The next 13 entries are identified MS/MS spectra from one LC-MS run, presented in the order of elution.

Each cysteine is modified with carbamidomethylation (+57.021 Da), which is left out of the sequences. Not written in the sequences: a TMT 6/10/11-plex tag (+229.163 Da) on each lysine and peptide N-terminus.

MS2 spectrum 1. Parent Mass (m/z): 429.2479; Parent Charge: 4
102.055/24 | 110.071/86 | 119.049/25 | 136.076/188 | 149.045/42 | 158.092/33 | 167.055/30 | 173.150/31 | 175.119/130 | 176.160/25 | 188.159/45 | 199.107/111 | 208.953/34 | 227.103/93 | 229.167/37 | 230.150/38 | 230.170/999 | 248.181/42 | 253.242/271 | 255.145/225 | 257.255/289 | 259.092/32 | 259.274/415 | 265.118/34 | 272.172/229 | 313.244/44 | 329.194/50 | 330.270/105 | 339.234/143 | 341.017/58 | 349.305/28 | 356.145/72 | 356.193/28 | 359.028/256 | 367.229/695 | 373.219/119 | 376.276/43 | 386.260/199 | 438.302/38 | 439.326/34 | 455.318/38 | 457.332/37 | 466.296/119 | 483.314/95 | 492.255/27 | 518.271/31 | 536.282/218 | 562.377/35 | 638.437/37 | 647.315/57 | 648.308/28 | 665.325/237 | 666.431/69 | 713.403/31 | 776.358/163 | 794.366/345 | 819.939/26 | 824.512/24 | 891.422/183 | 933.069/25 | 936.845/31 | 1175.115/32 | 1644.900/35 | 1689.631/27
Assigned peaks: immonium E at 102.055, immonium H at 110.071, immonium Y at 136.076, y1-NH3 at 158.092, y1 at 175.119, int(TP) at 199.107, int(PE) at 227.103, cleaved tag at 230.170, y2-NH3 at 255.145, int(EE) at 259.092, int(YT) at 265.118, y2 at 272.172, a1 at 339.234, int(PEE) at 356.145, y3-NH3 at 356.193, b1 at 367.229, y3 at 373.219, a2 at 438.302, int(KP) at 455.318, int(VK) at 457.332, b2 at 466.296, y4-H2O at 518.271, y4 at 536.282, y5-H2O at 647.315, y5 at 665.325, int(KPEE) at 713.403, y6-H2O at 776.358, y6 at 794.366, y7 at 891.422
Proposed peptide: HVKPEEYTPR
Confidence in the match: firm, 99%
Mass error: +0.6 ppm
Intensity explained: 64%
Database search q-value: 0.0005
Protein: Actin-modulator (MGAL_10B002664, A0A8B6D0L8)
Position in protein: 158-167

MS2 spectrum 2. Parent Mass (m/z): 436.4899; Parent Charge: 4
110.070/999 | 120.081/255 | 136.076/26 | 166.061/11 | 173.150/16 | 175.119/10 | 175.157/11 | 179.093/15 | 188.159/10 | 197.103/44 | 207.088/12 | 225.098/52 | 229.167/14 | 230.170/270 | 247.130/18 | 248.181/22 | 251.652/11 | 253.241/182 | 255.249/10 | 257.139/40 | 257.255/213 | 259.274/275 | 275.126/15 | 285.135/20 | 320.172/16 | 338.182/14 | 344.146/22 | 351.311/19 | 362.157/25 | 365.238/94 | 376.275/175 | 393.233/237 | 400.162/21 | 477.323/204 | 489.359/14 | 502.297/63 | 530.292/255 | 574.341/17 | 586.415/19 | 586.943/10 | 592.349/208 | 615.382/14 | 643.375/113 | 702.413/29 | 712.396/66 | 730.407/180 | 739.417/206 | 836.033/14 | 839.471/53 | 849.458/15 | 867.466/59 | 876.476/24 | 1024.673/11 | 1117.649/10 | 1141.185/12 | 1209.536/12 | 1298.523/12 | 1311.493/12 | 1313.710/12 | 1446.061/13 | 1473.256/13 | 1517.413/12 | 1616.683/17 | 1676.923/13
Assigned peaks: immonium H at 110.070, immonium F at 120.081, immonium Y at 136.076, int(SH-CO) at 197.103, int(SH-H2O) at 207.088, int(SH) at 225.098, cleaved tag at 230.170, int(HH-CO) at 247.130, int(HF-CO) at 257.139, int(HH) at 275.126, int(HF) at 285.135, int(HLS-H2O) at 320.172, int(HLS) at 338.182, int(SHH-H2O) at 344.146, int(SHH) at 362.157, a1 at 365.238, y1 at 376.275, b1 at 393.233, int(HFD) at 400.162, y2 at 477.323, a2 at 502.297, b2 at 530.292, y3-H2O at 574.341, y3 at 592.349, a3 at 615.382, b3 at 643.375, a4 at 702.413, b4-H2O at 712.396, b4 at 730.407, y4 at 739.417, a5 at 839.471, b5-H2O at 849.458, b5 at 867.466, y5 at 876.476
Proposed peptide: YHLSHHFDTK
Confidence in the match: firm, 99%
Mass error: -0.1 ppm
Intensity explained: 79%
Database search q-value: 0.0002
Protein: EF-hand domain-containing family member C2 (MGAL_10B086786, A0A8B6FB46)
Position in protein: 32-41

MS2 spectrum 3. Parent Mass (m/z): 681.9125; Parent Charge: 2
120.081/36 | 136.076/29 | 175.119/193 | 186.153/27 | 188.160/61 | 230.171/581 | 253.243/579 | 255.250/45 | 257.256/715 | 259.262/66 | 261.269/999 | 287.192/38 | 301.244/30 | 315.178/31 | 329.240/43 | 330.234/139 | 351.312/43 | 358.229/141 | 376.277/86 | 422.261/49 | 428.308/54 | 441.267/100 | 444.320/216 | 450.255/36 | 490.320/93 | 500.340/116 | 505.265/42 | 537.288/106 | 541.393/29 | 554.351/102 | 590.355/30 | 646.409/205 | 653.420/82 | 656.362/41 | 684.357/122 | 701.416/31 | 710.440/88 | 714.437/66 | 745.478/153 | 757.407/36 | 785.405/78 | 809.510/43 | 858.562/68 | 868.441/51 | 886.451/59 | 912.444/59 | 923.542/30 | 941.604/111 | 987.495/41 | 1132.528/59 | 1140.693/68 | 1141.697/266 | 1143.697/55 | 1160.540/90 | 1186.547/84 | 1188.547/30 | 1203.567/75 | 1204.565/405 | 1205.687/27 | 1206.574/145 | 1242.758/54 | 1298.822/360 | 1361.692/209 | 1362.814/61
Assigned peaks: cleaved tag at 230.171, a1 at 330.234, b1 at 358.229, y1 at 376.277, b2-CH4SO at 441.267, y2 at 490.320, b2 at 505.265, b3-CH4SO at 554.351, a3 at 590.355, y4 at 646.409, b4-CH4SO at 653.420, b5-CH4SO at 710.440, y5 at 745.478, b5-NH3 at 757.407, b6-CH4SO at 809.510, y6 at 858.562, y7-CH4SO at 941.604, parent at 1362.814
Proposed peptide: QM[+15.9949]IVGVNK
Confidence in the match: good, 90%
Mass error: -0.2 ppm
Intensity explained: 26%
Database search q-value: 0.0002

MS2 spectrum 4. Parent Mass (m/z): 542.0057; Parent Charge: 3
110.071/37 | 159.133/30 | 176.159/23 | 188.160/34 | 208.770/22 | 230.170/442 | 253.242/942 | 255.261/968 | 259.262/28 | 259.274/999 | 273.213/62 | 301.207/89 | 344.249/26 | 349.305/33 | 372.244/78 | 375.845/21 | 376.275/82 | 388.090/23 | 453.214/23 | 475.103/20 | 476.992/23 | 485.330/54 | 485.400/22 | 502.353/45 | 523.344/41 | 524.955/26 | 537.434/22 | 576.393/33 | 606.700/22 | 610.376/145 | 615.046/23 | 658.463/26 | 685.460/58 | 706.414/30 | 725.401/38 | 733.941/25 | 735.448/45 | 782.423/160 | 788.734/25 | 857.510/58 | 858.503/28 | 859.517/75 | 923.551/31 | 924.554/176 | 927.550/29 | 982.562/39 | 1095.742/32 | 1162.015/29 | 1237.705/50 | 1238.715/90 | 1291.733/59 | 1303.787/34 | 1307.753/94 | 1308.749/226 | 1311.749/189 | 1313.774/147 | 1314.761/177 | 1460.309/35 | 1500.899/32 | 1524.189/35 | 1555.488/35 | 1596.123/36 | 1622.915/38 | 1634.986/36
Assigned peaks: cleaved tag at 230.170, a1 at 273.213, b1 at 301.207, a2 at 344.249, b2 at 372.244, y1 at 376.275, b3 at 485.330, y2 at 523.344, y3 at 610.376, y4 at 725.401, y5 at 782.423
Proposed peptide: AALKGDSFK
Confidence in the match: good, 90%
Mass error: -0.7 ppm
Intensity explained: 18%
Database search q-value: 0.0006

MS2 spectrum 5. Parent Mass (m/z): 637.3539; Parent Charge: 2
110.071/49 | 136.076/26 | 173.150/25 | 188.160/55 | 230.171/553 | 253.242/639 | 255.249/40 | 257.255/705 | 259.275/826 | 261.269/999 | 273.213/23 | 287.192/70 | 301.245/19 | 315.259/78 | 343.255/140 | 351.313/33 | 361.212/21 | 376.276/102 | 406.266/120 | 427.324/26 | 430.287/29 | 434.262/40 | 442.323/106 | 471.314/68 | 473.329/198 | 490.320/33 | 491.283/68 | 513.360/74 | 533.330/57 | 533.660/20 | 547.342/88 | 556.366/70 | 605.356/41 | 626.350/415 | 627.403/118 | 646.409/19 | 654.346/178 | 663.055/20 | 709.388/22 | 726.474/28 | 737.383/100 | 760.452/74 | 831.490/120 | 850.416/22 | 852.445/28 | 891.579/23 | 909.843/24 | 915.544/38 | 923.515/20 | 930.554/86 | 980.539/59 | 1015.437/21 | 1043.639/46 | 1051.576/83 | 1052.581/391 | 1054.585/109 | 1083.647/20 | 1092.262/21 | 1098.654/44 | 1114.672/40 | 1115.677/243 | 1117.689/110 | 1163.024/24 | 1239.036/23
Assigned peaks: immonium Y at 136.076, cleaved tag at 230.171, b1 at 287.192, y1 at 376.276, a2 at 406.266, b2 at 434.262, y2 at 473.329, b3 at 491.283, y3-CH4SO at 556.366, parent-CH4SO 2+ at 605.356, a4 at 626.350, b4 at 654.346, b5-CH4SO at 737.383, y6-CH4SO at 923.515
Proposed peptide: GFGYM[+15.9949]PK
Confidence in the match: good, 90%
Mass error: -0.8 ppm
Intensity explained: 25%
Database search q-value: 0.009
Protein: Coronin-1B/1C/6 (MGAL_10B050757, A0A8B6EMU2)
Position in protein: 105-111

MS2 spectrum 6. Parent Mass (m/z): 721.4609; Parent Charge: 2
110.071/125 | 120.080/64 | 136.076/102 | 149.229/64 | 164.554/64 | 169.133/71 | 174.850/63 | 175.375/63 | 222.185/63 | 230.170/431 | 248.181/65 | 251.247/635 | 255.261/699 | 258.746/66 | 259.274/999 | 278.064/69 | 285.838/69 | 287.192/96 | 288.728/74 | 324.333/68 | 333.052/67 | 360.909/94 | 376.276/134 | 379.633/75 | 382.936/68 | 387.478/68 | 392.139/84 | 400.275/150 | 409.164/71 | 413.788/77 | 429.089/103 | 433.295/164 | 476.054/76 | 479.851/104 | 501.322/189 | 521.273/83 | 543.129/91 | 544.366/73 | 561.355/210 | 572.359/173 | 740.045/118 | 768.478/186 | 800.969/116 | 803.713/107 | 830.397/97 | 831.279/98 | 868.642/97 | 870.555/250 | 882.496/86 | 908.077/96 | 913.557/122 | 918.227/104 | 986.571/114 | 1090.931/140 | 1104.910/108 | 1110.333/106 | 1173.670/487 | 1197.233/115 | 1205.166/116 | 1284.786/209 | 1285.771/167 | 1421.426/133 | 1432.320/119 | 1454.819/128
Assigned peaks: cleaved tag at 230.170, b1 at 287.192, y1 at 376.276, b2 at 400.275, y2 at 433.295, b3 at 501.322, a4 at 544.366, y3 at 561.355, b4 at 572.359, b6 at 768.478, y6 at 870.555
Proposed peptide: GLTAPVIQGK
Confidence in the match: firm, 99%
Mass error: +0.2 ppm
Intensity explained: 22%
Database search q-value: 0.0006
Protein: glutaryl-CoA dehydrogenase (ETF) (MGAL_10B089343, A0A8B6GA42)
Position in protein: 58-67

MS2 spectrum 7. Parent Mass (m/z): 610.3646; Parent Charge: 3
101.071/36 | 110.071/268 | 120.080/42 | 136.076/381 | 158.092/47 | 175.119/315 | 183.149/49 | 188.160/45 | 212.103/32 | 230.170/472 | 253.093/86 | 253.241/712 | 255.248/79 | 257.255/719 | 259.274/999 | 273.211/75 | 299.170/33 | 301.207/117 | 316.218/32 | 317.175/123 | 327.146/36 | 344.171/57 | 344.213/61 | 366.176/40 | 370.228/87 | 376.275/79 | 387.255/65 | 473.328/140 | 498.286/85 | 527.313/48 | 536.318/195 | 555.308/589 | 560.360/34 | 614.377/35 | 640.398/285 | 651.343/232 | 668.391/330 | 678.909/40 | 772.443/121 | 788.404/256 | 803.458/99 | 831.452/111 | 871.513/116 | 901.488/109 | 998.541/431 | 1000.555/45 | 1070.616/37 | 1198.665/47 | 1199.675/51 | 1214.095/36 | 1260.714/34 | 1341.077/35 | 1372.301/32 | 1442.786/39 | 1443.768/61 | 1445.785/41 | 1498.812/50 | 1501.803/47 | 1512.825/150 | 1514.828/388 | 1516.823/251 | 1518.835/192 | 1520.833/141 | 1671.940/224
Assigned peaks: immonium Q at 101.071, y1-NH3 at 158.092, y1 at 175.119, cleaved tag at 230.170, a1 at 316.218, y2-NH3 at 344.171, b1 at 344.213, a2 at 387.255, b8 2+ at 614.377, y6 at 772.443, y7 at 871.513, y8 at 1000.555
Proposed peptide: NAGKEVGLQIWR
Confidence in the match: good, 90%
Mass error: -0.3 ppm
Intensity explained: 14%
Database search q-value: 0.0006
Protein: Actin-modulator (MGAL_10B092197A, A0A8B6E885)
Position in protein: 41-52

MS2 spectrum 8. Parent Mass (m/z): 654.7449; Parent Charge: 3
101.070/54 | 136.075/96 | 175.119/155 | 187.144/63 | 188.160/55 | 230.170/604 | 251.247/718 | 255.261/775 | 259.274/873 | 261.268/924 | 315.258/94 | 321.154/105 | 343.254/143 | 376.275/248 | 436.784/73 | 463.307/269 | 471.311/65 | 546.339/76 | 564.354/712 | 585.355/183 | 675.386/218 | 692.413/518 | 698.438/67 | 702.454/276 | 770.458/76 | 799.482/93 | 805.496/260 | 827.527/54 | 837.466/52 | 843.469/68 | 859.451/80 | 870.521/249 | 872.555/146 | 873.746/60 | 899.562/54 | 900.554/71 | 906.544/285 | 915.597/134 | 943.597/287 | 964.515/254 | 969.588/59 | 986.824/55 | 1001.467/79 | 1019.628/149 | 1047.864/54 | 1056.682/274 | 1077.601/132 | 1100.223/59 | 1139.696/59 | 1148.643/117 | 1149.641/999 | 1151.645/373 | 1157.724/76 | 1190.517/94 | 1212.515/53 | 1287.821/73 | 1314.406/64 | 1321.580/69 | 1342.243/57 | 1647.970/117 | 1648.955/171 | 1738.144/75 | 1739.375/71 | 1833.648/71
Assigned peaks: immonium Q at 101.070, cleaved tag at 230.170, y1 at 376.275, b4 2+ at 436.784, y2 at 463.307, y3-H2O at 546.339, y3 at 564.354, y4-NH3 at 675.386, y4 at 692.413, b2 at 702.454, y5 at 805.496, b4 at 872.555, y6 at 906.544, a5 at 915.597, b5 at 943.597, y7 at 1019.628, b6 at 1056.682, b7 at 1157.724
Proposed peptide: KDLGALTLQTSK
Confidence in the match: firm, 99%
Mass error: -0.0 ppm
Intensity explained: 36%
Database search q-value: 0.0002
Protein: Profilin (MGAL_10B041021, A0A8B6FT25)
Position in protein: 95-106
Probable second peptide in the scan: IQNLTAVYR [z=2] - y1 at 175.119, b2 at 471.311, b3 at 585.355, b4 at 698.438, b5 at 799.482, b6 at 870.521, y8 at 964.515, b7 at 969.588

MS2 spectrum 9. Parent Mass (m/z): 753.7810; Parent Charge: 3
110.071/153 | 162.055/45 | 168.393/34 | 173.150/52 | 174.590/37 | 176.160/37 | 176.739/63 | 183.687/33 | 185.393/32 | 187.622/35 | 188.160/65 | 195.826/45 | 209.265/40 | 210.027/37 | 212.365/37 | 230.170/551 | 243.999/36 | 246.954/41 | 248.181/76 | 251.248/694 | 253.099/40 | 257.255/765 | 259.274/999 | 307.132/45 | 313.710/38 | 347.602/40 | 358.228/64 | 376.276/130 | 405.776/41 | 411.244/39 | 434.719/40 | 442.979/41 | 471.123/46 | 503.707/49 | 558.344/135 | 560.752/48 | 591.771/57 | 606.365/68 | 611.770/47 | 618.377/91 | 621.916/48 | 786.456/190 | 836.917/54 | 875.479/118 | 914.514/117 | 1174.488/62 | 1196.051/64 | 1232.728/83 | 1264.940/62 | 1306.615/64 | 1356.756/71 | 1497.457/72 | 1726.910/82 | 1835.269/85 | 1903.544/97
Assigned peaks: cleaved tag at 230.170, b1 at 358.228, y1 at 376.276, b3 at 558.344, y3 at 618.377, b5 at 786.456, y5 at 875.479, b6 at 914.514, y6 at 1232.728
Proposed peptide: QSLIDQLKEQNQK
Confidence in the match: good, 90%
Mass error: +0.4 ppm
Intensity explained: 24%
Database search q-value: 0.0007
Protein: Kinesin-like protein (MGAL_10B045046, A0A8B6GL53)
Position in protein: 734-746

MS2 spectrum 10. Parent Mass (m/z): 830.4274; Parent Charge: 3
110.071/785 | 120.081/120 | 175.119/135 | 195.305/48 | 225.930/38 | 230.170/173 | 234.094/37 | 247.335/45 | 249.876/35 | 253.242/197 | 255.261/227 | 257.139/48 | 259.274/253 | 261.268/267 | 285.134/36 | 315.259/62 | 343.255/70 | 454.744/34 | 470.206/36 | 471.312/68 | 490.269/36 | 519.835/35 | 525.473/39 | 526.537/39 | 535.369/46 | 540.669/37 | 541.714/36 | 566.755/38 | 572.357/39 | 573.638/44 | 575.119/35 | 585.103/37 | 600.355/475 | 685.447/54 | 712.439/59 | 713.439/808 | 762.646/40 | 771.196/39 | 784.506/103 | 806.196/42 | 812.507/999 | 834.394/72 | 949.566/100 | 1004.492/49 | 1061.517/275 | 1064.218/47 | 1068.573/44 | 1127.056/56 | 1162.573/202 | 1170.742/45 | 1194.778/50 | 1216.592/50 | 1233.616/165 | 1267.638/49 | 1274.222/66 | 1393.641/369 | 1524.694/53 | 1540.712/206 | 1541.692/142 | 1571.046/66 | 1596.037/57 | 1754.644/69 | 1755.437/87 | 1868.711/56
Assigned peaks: immonium H at 110.071, immonium F at 120.081, y1 at 175.119, cleaved tag at 230.170, int(HF-CO) at 257.139, int(HF) at 285.134, a1 at 315.259, b1 at 343.255, b2 at 471.312, a3 at 572.357, b3 at 600.355, a4 at 685.447, b4 at 713.439, b5 at 812.507, y7 at 834.394, b6 at 949.566, y9 at 1004.492, y10 at 1061.517, y11 at 1162.573, y12-NH3 at 1216.592, y12 at 1233.616, y13 at 1393.641, y14 at 1540.712
Proposed peptide: LQELVHFCATGGLSQSEIDR
Confidence in the match: firm, 99%
Mass error: +0.8 ppm
Intensity explained: 66%
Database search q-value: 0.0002
Protein: Sperm-associated antigen 17 (MGAL_10B059837, A0A8B6EU46)
Position in protein: 563-582

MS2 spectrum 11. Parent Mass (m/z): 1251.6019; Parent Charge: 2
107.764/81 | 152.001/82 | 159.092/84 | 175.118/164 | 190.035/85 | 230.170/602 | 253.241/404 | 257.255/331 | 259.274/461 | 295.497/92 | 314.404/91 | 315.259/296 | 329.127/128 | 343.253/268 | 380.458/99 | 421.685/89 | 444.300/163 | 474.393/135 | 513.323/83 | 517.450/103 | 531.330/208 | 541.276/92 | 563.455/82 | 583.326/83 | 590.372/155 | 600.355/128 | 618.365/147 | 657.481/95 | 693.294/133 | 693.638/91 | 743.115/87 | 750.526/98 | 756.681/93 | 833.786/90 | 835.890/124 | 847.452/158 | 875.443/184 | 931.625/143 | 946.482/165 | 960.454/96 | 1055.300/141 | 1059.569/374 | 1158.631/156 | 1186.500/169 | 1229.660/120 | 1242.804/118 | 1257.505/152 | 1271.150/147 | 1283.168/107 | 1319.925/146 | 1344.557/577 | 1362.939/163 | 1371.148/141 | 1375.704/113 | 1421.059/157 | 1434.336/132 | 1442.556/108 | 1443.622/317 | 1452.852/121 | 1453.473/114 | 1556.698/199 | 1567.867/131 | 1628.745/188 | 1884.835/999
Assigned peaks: immonium W at 159.092, y1 at 175.118, cleaved tag at 230.170, a1 at 315.259, int(PCA) at 329.127, b1 at 343.253, b2 at 444.300, b3-H2O at 513.323, b3 at 531.330, int(PCALV) at 541.276, a4 at 590.372, b4-H2O at 600.355, b4 at 618.365, y6 at 693.294, a6 at 847.452, b6 at 875.443, b7 at 946.482, b8 at 1059.569, b9 at 1158.631, y10 at 1186.500, b10 at 1229.660, y12 at 1344.557, y13 at 1443.622, y14 at 1556.698, y17 at 1884.835
Proposed peptide: LTSSPCALVASSYGWSGNMER
Confidence in the match: firm, 99%
Mass error: +0.4 ppm
Intensity explained: 53%
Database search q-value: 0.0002

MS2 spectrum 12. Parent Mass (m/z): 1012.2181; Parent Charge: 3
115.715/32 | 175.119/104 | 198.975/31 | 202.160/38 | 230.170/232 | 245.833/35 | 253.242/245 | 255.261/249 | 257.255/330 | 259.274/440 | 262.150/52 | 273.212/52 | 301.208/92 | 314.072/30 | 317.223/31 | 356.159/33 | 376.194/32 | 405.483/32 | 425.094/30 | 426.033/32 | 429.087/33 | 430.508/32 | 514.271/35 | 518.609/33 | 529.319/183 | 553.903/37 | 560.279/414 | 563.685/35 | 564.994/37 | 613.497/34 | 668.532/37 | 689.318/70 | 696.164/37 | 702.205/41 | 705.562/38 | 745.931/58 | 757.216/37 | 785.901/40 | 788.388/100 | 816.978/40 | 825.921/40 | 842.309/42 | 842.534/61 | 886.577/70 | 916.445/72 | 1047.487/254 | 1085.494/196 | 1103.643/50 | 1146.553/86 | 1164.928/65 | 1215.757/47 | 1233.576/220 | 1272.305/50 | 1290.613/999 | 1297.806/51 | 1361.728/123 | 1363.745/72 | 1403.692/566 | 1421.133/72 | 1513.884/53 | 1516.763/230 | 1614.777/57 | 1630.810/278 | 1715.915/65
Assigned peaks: y1 at 175.119, cleaved tag at 230.170, y2 at 262.150, a1 at 273.212, b1 at 301.208, y3 at 376.194, b3 at 529.319, y5 at 560.279, y6 at 689.318, y7 at 788.388, b4 at 886.577, y8 at 916.445, y9 at 1047.487, y10 at 1146.553, y11 at 1233.576, y12 at 1290.613, y13 at 1403.692, y14 at 1516.763, y15 at 1630.810
Proposed peptide: AIDKLNQYNLLGSVMQVEPSNSR
Confidence in the match: firm, 99%
Mass error: +0.1 ppm
Intensity explained: 56%
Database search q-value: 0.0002
Protein: Insulin-like growth factor 2 mRNA-binding protein 1 (MGAL_10B074132, A0A8B6DGX5)
Position in protein: 73-95

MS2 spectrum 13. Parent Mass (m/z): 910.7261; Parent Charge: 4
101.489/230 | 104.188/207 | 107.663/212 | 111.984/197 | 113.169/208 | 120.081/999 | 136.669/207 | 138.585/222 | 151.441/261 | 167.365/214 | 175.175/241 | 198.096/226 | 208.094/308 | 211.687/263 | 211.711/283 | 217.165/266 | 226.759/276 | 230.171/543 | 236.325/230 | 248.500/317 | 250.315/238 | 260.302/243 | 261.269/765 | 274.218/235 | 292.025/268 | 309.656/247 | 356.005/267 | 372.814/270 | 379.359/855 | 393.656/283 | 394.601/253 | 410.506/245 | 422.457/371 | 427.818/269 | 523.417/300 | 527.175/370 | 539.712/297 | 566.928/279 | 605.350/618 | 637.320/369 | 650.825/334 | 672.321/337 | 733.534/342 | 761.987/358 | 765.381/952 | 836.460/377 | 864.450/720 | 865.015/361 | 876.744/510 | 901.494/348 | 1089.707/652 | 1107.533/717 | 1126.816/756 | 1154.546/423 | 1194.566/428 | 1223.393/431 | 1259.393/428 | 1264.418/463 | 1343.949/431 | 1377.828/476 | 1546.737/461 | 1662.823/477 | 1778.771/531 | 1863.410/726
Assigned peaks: immonium F at 120.081, cleaved tag at 230.171, b3 at 605.350, y2 at 733.534, b4 at 765.381, a5 at 836.460, b5 at 864.450, y5 at 1089.707, b7 at 1107.533, b8 at 1194.566
Proposed peptide: FVECVQDSFIFSNPSTCGFVDQLKK
Confidence in the match: good, 90%
Mass error: +0.9 ppm
Intensity explained: 25%
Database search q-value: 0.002
Protein: Uncharacterized protein (MGAL_10B075831, A0A8B6FBQ4)
Position in protein: 102-126

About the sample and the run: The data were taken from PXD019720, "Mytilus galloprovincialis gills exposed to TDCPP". The sample under study is from Mytilus galloprovincialis. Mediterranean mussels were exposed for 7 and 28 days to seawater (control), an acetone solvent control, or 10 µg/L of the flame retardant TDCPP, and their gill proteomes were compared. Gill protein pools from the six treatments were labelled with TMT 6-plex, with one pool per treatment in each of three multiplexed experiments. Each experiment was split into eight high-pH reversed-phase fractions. The sample: run type: fraction series; material: gills; mixed conditions: control, solvent control (acetone) and TDCPP 10 µg/L at 7 and 28 days; extract: high pH reversed-phase peptide fraction; fraction: fraction 7. For digestion, trypsin was used. Run on LTQ Orbitrap Elite.